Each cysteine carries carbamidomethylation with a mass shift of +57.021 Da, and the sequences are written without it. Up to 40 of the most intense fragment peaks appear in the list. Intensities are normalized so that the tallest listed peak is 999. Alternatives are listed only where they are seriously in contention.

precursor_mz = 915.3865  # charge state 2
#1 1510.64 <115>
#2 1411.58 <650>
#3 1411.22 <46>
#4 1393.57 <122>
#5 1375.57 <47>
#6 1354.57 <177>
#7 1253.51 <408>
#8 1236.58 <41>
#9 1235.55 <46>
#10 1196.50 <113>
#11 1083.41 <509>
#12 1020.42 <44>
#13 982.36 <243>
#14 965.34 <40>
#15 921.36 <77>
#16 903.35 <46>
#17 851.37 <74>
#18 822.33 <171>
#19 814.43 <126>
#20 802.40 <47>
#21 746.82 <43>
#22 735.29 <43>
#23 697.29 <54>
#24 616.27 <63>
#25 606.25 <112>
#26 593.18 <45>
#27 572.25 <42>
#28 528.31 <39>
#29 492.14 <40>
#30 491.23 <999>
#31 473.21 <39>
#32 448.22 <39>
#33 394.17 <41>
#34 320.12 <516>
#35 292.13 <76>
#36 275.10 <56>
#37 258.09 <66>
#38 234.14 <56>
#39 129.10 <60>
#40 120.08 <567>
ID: DGFVGTGLTCSEDPCSK (prob. 0.99)
PTMs: only the fixed ones | Mass error: -1.3 ppm | Intensity explained: 86% | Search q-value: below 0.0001 | Neutral mass: 1828.758 Da
Identified fragments:
mz,ion
234.14,y2 +SK
394.17,y3 +C
491.23,y4 +P
606.25,y5 +D
735.29,y6 +E
822.33,y7 +S
982.36,y8 +C
1083.41,y9 +T
1196.50,y10 +L
1253.51,y11 +G
1354.57,y12 +T
1411.58,y13 +G
1510.64,y14 +V
320.12,b3 +DGF
129.10,y1-H2O
473.21,y4-H2O
1393.57,y13-H2O
697.29,y13-H2O 2+
746.82,y14-H2O 2+
616.27,b7-H2O
292.13,a3
258.09,internal PC
492.14,internal CSED
120.08,imm F

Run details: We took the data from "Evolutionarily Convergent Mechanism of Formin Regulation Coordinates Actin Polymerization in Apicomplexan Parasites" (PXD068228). In terms of species, the sample is from Toxoplasma gondii ME49. Recorded for this sample: strain: ME49; extract: in-gel tryptic digest. Peptides were produced with trypsin as the protease. Which instrument? Orbitrap Eclipse.